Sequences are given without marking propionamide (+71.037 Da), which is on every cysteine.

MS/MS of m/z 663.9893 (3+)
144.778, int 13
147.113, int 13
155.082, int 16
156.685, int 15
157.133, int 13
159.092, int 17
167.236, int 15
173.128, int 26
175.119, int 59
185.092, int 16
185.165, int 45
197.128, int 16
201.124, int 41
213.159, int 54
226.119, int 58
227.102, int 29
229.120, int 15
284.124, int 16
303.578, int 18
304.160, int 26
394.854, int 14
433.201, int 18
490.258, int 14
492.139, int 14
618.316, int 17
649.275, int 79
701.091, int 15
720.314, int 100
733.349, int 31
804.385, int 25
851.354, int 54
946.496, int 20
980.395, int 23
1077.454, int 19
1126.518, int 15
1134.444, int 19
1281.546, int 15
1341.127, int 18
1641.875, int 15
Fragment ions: 175.119 = y1 | 304.160 = y2 | 433.201 = y3 | 649.275 = y5 | 720.314 = y6 | 851.354 = y7 | 980.395 = y8 | 1077.454 = y9 | 1281.546 = y11 | 213.159 = b2 | 185.165 = a2 | 155.082 = internal-GP | 173.128 = internal-IS-CO | 201.124 = internal-IS | 226.119 = internal-PQ | 227.102 = internal-PE | 284.124 = internal-GPE
Candidate: VLAPQISFGPEMASEEER
Estimated probability: 0.99
Modified residues: none
Theoretical neutral mass: 1988.9513 Da
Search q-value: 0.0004
Source protein: Ribosyldihydronicotinamide dehydrogenase [quinone] (NQO2, Q3SZT2)
Protein positions: 184-201
Precursor neutral mass: 1988.946 Da
Residues the ladder does not order: V1-L2, A3-S7, F8-G9, S14-E15

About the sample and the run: Material from Bos taurus was analysed. Experimental condition: strain: German Holstein; material: kidney cortex and medulla; medium: total mixed ration, 15% crude protein. Digestion of the proteins employed trypsin. Recorded on Q Exactive HF.